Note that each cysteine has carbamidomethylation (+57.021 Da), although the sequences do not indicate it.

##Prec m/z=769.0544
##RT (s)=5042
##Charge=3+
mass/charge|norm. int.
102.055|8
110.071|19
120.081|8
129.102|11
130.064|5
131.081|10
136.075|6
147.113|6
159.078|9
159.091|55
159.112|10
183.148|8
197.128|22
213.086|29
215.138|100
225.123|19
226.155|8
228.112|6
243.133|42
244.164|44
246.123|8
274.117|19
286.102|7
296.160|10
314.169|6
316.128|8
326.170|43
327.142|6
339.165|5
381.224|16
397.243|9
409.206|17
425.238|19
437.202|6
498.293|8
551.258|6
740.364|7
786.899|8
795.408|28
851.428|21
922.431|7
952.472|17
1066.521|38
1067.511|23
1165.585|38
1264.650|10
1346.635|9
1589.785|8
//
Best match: ELASWEPDLVVNTGDNLAHPK (99%)
Elemental formula: C102H157N27O34 | Calculated mass: 2304.1386 Da | Matched intensity: 77% | Residues the ladder does not order: E1-L2, S4-E6, P7-L9, G14-A18
Ion assignments:
102.055 a1
110.071 imm(H)
129.102 y1-H2O
147.113 y1
159.091 imm(W)
213.086 internal PD
215.138 a2
225.123 b2-H2O
226.155 y2-H2O
243.133 b2
244.164 y2
246.123 internal SW-CO
274.117 internal SW
296.160 b3-H2O
314.169 b3
316.128 internal WE
326.170 internal PDL
381.224 y3
425.238 internal PDLV
786.899 y15-NH3++
795.408 y15++
851.428 y8
952.472 y9
1066.521 y10
1165.585 y11
1264.650 y12
1589.785 y15

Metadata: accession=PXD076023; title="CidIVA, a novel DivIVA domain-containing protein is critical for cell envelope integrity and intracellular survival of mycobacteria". Experimental condition: organism: Mycobacterium smegmatis; material: cell lysate immunoprecipitate; treatment: anti-FLAG pull-down; time: 12 h growth. Cleavage enzyme: trypsin. Instrument: orbitrap, HCD.